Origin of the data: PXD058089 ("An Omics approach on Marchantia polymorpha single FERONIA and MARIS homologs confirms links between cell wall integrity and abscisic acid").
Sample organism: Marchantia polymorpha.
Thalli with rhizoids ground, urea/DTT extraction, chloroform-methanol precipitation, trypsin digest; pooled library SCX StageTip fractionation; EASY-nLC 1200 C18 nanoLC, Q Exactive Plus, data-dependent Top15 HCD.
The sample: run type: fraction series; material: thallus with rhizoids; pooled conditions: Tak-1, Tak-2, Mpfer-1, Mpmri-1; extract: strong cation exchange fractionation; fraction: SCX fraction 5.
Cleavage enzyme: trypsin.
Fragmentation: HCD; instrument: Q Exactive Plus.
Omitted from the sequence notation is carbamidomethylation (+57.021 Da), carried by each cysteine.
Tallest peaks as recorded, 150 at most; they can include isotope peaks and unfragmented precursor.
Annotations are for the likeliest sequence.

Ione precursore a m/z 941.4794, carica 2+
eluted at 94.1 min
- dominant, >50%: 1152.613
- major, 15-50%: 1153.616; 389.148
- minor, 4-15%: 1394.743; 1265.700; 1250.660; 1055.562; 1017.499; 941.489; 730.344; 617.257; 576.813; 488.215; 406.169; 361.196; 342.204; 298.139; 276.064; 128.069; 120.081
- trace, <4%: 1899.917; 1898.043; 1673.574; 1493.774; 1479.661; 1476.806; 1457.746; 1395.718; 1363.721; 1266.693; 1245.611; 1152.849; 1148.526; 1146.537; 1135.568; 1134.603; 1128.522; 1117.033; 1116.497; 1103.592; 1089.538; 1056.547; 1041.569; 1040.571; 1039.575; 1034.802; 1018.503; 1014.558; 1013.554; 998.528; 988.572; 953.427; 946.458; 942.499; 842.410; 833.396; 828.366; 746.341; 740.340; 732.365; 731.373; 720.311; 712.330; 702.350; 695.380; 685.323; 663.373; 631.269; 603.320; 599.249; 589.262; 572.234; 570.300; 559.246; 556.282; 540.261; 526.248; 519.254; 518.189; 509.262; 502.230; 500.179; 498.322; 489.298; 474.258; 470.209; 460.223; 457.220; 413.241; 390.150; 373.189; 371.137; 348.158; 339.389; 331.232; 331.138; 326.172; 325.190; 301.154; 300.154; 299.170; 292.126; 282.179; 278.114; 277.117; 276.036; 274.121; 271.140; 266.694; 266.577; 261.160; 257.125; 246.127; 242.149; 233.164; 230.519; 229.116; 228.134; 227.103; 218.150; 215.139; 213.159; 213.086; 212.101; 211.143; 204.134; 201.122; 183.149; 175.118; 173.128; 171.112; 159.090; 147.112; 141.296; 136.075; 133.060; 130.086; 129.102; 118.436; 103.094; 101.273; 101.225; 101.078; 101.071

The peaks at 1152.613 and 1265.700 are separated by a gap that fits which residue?
Between the peaks lies a gap of 113.087, matching leucine or isoleucine (L/I), for which the residue mass is 113.084.

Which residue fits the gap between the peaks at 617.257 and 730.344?
They sit 113.087 apart, and that matches leucine or isoleucine (L/I) (residue mass 113.084).

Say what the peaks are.
175.118 y1 +R | 361.196 y2 +W | 603.320 y4 +IE | 731.373 y5 +Q | 998.528 y8 +GPL | 1055.562 y9 +G | 1152.613 y10 +P | 576.813 y10^2+ | 1265.700 y11 +L | 1394.743 y12 +E | 276.064 b2 +DC | 389.148 b3 +L | 488.215 b4 +V | 617.257 b5 +E | 730.344 b6 +L | 1134.603 y10-H2O | 371.137 b3-H2O | 470.209 b4-H2O | 599.249 b5-H2O | 712.330 b6-H2O | 460.223 a4 | 589.262 a5 | 702.350 a6 | 183.149 LP-CO internal | 201.122 VE-CO internal | 211.143 LP internal | 212.101 PGG internal | 213.159 LV internal | 229.116 VE internal | 242.149 LQ internal | 246.127 CL-CO internal | 274.121 CL internal | 342.204 LVE internal | 373.189 CLV internal | 502.230 CLVE internal | 101.071 immonium Q | 159.090 immonium W | 390.150 b3 iso1 | 1153.616 y10 iso1 | 1266.693 y11 iso1

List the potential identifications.
DCLVELPGGPLQIEWR (99%)

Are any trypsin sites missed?
No.